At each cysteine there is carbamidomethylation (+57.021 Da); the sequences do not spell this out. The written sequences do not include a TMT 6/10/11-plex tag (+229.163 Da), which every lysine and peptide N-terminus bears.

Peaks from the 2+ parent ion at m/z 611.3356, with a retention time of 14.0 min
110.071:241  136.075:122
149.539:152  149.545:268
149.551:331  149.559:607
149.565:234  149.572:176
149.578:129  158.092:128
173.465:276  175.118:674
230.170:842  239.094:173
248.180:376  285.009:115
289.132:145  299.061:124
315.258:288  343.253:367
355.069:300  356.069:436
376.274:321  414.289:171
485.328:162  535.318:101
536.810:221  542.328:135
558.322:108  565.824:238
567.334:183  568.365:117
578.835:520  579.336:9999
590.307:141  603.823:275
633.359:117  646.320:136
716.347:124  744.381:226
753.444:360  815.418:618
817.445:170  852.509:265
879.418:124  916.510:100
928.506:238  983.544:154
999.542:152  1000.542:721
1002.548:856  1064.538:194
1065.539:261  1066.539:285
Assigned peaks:
mz,ion
175.118,y1 +R
590.307,y5
879.418,y8 +AAM(+15.99)
343.253,b1 +L
414.289,b2 +A
485.328,b3 +A
817.445,b6 +M(+15.99)GQ
916.510,b7 +V
158.092,y1-NH3
289.132,y2-NH3
744.381,y7-CH4SO
815.418,y8-CH4SO
568.365,b4-CH4SO
753.444,b6-CH4SO
852.509,b7-CH4SO
315.258,a1
579.336,prec-CH4SO^2
230.170,intact tag
Assignment: LAAM(+15.99)GQVMR
Confidence: 0.90
Competing matches: none in contention
Modifications: oxidation on M4
Calculated monoisotopic mass: 1220.6572 Da
Precursor mass error: -0.5 ppm
Matched intensity: 61%
Bonds covered: 7 of 8
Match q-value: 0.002
From protein: Mitochondrial import receptor subunit-like protein (CTHT_0062880, G0SE88)

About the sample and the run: The analysed material came from Thermochaetoides thermophila. Experimental condition: strain: CGMCC 3.17990; material: mycelium; medium: CCM medium; time: 3 days growth; temperature: 30, 50 and 55 °C mixed in one TMT set; fraction: 4. The proteins underwent trypsin digestion. Data were collected with HCD fragmentation on Q Exactive Plus.